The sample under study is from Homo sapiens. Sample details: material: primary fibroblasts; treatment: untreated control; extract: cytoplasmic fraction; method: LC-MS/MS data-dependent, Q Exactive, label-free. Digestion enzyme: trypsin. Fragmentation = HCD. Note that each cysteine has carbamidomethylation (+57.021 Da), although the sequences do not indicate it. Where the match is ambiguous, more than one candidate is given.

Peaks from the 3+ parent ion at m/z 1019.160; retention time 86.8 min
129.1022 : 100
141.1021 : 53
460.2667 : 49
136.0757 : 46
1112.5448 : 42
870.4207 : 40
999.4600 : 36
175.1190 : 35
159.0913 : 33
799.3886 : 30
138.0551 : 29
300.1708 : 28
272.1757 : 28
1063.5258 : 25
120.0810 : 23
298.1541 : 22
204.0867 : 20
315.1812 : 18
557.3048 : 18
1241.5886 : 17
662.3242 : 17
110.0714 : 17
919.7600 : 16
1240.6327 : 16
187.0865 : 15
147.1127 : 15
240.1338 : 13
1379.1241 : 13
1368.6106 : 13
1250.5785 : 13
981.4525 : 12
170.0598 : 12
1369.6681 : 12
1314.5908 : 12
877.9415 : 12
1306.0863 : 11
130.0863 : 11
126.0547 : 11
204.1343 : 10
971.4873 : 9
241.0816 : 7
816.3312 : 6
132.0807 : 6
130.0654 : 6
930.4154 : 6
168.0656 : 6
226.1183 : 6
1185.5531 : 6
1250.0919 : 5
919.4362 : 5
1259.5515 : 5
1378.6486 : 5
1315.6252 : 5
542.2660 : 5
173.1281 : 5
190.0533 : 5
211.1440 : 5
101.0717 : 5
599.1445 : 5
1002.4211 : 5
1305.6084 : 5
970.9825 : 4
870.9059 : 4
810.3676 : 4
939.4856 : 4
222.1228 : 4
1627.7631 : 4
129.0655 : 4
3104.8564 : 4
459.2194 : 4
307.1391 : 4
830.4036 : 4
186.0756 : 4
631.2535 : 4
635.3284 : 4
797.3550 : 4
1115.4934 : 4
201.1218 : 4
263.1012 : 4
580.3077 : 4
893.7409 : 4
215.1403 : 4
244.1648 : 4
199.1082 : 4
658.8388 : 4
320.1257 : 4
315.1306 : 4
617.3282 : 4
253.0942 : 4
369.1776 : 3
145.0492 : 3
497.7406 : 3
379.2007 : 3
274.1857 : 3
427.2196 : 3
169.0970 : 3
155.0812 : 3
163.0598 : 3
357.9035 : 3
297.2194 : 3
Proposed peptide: LWKEEEDGQWKEEQKLEAHSDWVR
How sure: confident
Next best: n/a
Mods: none
Elemental formula: C136H199N37O44
Monoisotopic mass: 3054.4472 Da
Intensity explained: 45%
Source protein: Protein SEC13 homolog (SEC13, P55735)
Taxon: Homo sapiens
Order not fixed by the main ion series: L1-W2, E6-D7, G8-Q9, K11-Q14, S20-D21
Assignments: 101.0717 is imm Q; 110.0714 is imm H; 159.0913 is imm W; 175.1190 is y1; 222.1228 is y3-NH3++; 272.1757 is a2; 274.1857 is y2; 300.1708 is b2; 315.1812 is int WK; 460.2667 is y3; 557.3048 is b4; 662.3242 is y5; 799.3886 is y6; 870.4207 is y7; 877.9415 is y14++; 919.4362 is y22+++; 930.4154 is b7; 970.9825 is y15++; 971.4873 is y15++ isotope; 981.4525 is y8-H2O; 999.4600 is y8; 1063.5258 is y17++; 1112.5448 is y9; 1115.4934 is b9; 1185.5531 is y19++; 1240.6327 is y10; 1250.0919 is y20++; 1305.6084 is y21-H2O++; 1306.0863 is y21-NH3++; 1314.5908 is y21++; 1378.6486 is y22++